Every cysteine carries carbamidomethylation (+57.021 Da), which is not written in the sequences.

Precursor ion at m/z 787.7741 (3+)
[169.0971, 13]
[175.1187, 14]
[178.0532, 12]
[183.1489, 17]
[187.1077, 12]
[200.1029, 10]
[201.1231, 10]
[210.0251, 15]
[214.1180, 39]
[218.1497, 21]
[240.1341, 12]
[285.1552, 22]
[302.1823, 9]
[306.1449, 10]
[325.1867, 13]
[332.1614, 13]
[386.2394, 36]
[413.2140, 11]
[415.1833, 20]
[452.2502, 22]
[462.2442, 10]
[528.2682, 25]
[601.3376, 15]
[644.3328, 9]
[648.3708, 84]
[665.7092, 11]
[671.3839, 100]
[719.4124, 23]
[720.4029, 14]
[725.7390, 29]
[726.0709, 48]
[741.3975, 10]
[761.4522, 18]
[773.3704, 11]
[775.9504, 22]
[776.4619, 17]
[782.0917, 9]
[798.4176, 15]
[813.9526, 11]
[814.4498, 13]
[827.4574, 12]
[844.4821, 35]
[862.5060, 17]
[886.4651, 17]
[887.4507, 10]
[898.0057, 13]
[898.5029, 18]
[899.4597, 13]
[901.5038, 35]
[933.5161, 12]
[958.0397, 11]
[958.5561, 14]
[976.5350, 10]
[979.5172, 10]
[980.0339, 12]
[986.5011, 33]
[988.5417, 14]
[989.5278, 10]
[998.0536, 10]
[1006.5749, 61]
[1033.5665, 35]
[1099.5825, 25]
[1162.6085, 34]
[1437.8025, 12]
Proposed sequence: VSYPINHIQNIVRPVSSAPAAK
Assignment confidence: high, 90%
Formula: C106H173N31O30
Intensity explained: 46%
Bond coverage: 10 of 21
Measured neutral mass: 2360.300 Da
Order not shown by the fragments: V1-S2, Q9-R13, P14-A18, P19-A20, A21-K22
Fragment assignments:
671.3839	y19^3+
1006.5749	y19^2+
726.0709	y20^3+ isotope
386.2394	y4
901.5038	y17^2+
844.4821	y16^2+
725.7390	y20^3+
1099.5825	b21-NH3^2+
719.4124	y14^2+
775.9504	y15^2+
218.1497	y2
988.5417	b18^2+
325.1867	internal PIN
332.1614	b3-H2O
169.0971	b2-H2O
240.1341	internal APA
827.4574	y9
1437.8025	y14
187.1077	b2
980.0339	b18-NH3^2+
958.0397	y18^2+
998.0536	y19-NH3^2+
462.2442	internal PINH
201.1231	y2-NH3
782.0917	parent-NH3^3+

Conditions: Conditions of this sample: organism: human gut metagenome; material: feces; clinical group: healthy; extract: protein fraction from sequential DNA/RNA/protein extraction, in-gel tryptic digest. Proteins were cut into peptides with trypsin. Instrument | Q Exactive HF.